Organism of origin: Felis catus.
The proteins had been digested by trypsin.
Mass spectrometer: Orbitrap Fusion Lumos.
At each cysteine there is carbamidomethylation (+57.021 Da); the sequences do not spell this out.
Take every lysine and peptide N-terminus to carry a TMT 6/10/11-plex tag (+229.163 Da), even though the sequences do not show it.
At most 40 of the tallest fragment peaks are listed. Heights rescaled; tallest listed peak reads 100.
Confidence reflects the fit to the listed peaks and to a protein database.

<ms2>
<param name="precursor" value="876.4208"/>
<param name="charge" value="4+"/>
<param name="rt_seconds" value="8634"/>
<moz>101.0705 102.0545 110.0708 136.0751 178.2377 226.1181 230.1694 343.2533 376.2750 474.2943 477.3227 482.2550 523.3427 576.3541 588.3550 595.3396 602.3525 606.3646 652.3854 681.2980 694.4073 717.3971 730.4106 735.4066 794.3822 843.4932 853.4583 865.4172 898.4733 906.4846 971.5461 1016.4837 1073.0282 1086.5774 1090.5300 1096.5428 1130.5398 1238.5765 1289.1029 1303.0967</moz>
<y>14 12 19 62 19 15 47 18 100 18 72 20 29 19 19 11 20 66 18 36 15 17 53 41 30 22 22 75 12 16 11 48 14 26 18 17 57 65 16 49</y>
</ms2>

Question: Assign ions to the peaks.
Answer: 376.2750 is y1, 477.3227 is y2, 606.3646 is y3, 1238.5765 is b18^2, 136.0751 is Y immonium, 1130.5398 is b16^2, 730.4106 is b4, 1303.0967 is b19^2, 1016.4837 is b14^2, 230.1694 is intact tag, 735.4066 is y4, 1086.5774 is b7, 843.4932 is b5, 602.3525 is b3, 588.3550 is y3-18, 474.2943 is b2, 343.2533 is b1, 717.3971 is y4-18, 101.0705 is Q immonium, 1073.0282 is b15^2, 102.0545 is E immonium, 898.4733 is y5, 971.5461 is b6

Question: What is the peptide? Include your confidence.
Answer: LMQQLQDLEECREELDTDEYEETK 99%